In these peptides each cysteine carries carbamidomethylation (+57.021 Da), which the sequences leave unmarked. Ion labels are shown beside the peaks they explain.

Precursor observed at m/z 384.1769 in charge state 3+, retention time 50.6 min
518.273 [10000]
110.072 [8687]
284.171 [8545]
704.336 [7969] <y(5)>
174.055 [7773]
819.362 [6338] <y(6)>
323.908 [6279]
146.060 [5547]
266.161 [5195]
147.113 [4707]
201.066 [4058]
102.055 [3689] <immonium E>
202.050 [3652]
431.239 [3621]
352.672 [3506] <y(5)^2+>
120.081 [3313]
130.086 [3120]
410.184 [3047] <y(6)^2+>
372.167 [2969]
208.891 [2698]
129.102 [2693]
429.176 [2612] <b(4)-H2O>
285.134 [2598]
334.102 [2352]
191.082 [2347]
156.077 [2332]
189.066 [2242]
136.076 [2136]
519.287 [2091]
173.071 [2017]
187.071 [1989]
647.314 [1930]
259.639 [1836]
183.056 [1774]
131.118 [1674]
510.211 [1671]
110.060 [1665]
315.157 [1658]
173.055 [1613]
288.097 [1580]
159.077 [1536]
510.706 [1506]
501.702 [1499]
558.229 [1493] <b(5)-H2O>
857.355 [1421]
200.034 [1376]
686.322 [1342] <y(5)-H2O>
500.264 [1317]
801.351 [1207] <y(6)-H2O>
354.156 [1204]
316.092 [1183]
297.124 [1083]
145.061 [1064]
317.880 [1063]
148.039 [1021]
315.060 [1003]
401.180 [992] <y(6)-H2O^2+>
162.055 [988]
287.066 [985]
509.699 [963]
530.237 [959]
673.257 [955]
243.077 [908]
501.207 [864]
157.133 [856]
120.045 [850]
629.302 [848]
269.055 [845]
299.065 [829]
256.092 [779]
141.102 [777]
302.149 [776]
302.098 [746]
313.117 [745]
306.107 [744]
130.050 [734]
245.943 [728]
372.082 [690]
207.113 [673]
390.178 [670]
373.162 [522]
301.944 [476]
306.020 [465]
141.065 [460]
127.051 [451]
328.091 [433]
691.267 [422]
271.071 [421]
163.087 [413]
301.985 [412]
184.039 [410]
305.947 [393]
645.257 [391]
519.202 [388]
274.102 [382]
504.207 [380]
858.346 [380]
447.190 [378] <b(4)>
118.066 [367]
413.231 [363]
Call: TVMDEERDR
Assignment confidence: moderate, 75%
Other possibilities: other (very weak, 25%)

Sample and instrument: Sample organism: Arabidopsis thaliana. Tissues homogenized, trypsin digested; full proteome fractionated by hydrophilic strong anion exchange (24 fractions), phosphopeptides IMAC-enriched and basic RP fractionated; native SEC (Superose 6, 80 fractions); DDA on Q Exactive HF. Sample details: strain: Columbia-0; genotype: wild type. Proteins were cut into peptides with trypsin. Instrument: Q Exactive HF (fragmentation by HCD).